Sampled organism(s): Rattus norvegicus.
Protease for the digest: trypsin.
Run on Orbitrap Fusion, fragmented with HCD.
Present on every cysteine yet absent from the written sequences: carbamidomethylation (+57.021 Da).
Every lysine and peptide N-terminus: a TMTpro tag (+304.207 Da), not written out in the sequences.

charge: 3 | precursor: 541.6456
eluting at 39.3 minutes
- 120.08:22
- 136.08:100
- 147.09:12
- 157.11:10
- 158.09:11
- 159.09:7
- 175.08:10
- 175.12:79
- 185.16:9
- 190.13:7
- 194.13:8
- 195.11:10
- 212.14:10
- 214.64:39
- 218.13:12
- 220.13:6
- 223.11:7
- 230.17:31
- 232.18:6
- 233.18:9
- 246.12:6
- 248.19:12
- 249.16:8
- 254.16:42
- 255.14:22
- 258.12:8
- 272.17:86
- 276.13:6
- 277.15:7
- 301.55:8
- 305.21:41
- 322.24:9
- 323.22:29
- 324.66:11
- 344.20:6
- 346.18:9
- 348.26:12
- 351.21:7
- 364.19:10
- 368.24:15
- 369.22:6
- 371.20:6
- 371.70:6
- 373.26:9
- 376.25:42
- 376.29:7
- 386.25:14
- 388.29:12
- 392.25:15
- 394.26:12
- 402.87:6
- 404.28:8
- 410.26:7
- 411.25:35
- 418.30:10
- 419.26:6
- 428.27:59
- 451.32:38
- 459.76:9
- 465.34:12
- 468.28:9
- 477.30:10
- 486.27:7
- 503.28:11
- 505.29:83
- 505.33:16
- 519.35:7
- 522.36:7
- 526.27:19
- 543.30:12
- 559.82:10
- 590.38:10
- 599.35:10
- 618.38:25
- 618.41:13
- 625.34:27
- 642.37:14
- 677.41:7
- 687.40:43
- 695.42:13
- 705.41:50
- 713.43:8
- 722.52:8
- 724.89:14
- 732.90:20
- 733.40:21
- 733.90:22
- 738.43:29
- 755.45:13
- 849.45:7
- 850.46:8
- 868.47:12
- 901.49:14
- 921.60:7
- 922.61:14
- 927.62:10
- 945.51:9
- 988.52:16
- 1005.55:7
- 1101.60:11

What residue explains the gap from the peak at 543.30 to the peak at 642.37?
The gap is 99.07, which matches valine (V), residue mass 99.07.

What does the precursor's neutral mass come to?
Using (m/z − 1.00728) × 3, the mass is 1621.915 Da.

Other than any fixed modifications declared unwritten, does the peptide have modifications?
No, none.

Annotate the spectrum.
175.12 -> y1 | 272.17 -> y2 | 428.27 -> y3 | 214.64 -> y3^2+ | 543.30 -> y4 | 642.37 -> y5 | 755.45 -> y6 | 459.76 -> y7^2+ | 1005.55 -> y8 | 503.28 -> y8^2+ | 559.82 -> y9^2+ | 376.25 -> b1 | 505.29 -> b2 | 618.38 -> b3 | 705.41 -> b4 | 868.47 -> b5 | 157.11 -> y1-H2O | 158.09 -> y1-NH3 | 254.16 -> y2-H2O | 255.14 -> y2-NH3 | 410.26 -> y3-H2O | 411.25 -> y3-NH3 | 526.27 -> y4-NH3 | 625.34 -> y5-NH3 | 738.43 -> y6-NH3 | 369.22 -> y6-H2O^2+ | 901.49 -> y7-NH3 | 988.52 -> y8-NH3 | 1101.60 -> y9-NH3 | 687.40 -> b4-H2O | 850.46 -> b5-H2O | 348.26 -> a1 | 477.30 -> a2 | 590.38 -> a3 | 677.41 -> a4 | 249.16 -> int. YL-CO | 277.15 -> int. YL | 346.18 -> int. LSY-H2O | 364.19 -> int. LSY | 371.20 -> int. VDR | 136.08 -> Imm-Y | 305.21 -> intact tag

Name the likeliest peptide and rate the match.
* AELSYLVDRPR | confident

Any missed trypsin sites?
No, none.